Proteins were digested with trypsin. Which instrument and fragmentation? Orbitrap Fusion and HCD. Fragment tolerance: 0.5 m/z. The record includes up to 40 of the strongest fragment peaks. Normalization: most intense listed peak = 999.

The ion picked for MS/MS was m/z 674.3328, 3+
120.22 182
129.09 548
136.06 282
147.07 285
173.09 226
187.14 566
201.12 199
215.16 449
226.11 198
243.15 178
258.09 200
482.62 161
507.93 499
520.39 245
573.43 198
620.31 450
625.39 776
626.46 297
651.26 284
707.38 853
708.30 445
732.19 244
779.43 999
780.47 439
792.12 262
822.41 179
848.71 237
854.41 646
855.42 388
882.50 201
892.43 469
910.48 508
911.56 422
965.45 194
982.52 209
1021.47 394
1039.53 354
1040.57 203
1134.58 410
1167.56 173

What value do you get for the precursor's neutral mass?
Mass (neutral) 2019.977 Da, computed as (m/z − 1.00728) × 3.

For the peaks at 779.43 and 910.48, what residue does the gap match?
Here the gap is 131.05, a match for methionine (M) with its residue mass of 131.04.

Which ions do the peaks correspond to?
120.22 is immonium F; 129.09 is y1-18; 147.07 is y1; 226.11 is b2; 258.09 is y2-18; 520.39 is b10^2; 620.31 is y6; 625.39 is b6; 626.46 is b6+i; 707.38 is y7; 708.30 is y7+i; 779.43 is b8; 780.47 is b8+i; 854.41 is y8; 855.42 is y8+i; 882.50 is a9; 892.43 is b9-18; 910.48 is b9; 965.45 is y9-17; 982.52 is y9; 1021.47 is b10-18; 1039.53 is b10; 1040.57 is b10+i; 1167.56 is b11

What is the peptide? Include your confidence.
{"KPQASLPGMEQFSGACLEK": "99%"}

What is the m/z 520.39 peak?
m/z 520.39 corresponds to b10^2, i.e. the first 10 residues (KPQASLPGME), charge 2+.

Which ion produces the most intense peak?
m/z 779.43 is labelled b8, which refers to the first 8 residues (KPQASLPG), charge 1+.

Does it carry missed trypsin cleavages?
No missed sites.

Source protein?
Actin cross-linking family 7 (Macf1, B1ARU4), residues 3728 to 3746.